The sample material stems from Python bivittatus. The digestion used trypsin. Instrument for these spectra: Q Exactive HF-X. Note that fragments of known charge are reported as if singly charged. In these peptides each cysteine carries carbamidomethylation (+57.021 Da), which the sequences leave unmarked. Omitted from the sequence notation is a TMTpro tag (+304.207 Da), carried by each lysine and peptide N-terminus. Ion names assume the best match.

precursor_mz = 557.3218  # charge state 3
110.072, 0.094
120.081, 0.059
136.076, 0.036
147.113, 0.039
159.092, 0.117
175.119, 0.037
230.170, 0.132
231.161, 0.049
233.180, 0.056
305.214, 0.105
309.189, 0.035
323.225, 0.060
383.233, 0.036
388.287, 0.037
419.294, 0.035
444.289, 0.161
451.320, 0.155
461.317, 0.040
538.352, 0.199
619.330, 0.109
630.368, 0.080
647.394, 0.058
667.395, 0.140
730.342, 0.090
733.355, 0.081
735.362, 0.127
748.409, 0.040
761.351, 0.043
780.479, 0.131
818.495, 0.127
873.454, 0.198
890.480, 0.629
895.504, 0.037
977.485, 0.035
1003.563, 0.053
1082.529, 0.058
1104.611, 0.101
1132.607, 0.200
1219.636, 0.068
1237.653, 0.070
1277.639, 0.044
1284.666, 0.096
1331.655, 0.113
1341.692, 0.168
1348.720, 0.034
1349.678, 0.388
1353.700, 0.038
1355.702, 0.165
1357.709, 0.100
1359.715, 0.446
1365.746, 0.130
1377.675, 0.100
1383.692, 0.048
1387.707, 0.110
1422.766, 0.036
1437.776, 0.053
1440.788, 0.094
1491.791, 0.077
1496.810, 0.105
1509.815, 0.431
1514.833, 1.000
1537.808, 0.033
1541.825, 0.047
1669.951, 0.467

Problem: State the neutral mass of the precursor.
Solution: From (m/z − 1.00728) × 3 we get 1668.944 Da.

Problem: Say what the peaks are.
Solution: y1 +K = 451.320, y2 +S = 538.352, y3 +E = 667.395, y4 +I = 780.479, y5 +D = 895.504, b1 +R = 461.317, b1^2+ = 231.161, b2 +W = 647.394, b4 +QD = 890.480, b5 +I = 1003.563, b6 +E = 1132.607, b7 +S = 1219.636, b2-17 = 630.368, b4-17 = 873.454, a6 = 1104.611, prec = 1669.951, imm(W) = 159.092, whole tag = 305.214

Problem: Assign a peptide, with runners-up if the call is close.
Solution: RWQDIESK
Confidence: 99%
Alternatives: none